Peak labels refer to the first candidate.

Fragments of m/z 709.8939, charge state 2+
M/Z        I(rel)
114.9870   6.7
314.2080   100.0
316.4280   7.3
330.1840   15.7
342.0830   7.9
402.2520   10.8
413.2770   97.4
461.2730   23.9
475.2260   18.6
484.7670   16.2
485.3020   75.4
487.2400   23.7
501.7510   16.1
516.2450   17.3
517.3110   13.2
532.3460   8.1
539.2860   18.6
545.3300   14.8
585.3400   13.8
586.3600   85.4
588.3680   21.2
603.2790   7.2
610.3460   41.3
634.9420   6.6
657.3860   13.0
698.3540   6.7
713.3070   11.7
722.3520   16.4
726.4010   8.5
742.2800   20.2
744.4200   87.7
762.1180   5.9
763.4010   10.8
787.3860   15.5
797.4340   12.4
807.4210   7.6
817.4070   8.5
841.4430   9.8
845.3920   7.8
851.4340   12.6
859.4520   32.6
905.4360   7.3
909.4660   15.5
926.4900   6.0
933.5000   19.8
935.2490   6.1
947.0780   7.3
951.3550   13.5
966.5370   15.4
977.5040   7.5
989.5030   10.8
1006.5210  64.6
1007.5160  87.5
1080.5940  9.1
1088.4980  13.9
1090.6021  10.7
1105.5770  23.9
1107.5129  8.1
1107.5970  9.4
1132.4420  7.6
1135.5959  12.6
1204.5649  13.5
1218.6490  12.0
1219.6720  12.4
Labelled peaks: 314.2080 is b3; 413.2770 is b4; 485.3020 is y5; 586.3600 is y6; 657.3860 is y7; 726.4010 is y8-H2O; 744.4200 is y8; 841.4430 is y9-H2O; 859.4520 is y9; 989.5030 is y10-NH3; 1006.5210 is y10; 1105.5770 is y11; 1218.6490 is y12
Proposed sequence: TVLVFDSATPIAGK (high, 99%)
Mods: none
Chemical formula: C65H107N15O20
Calculated monoisotopic mass: 1417.7817 Da
Cleavages seen: 8 of 13
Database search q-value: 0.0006
Precursor neutral mass: 1417.773 Da
Residues whose order the peaks leave open: T1-V2, P10-K14

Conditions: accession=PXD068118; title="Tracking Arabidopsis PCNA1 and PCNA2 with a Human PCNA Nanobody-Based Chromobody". The origin of the sample is Arabidopsis thaliana. The sample: material: flower buds; treatment: pull-down with RFP-Trap; extract: formaldehyde cross-linked RFP-Trap immunoprecipitate. Digestion enzyme: trypsin. Measurements were performed with timsTOF Pro 2 as the instrument.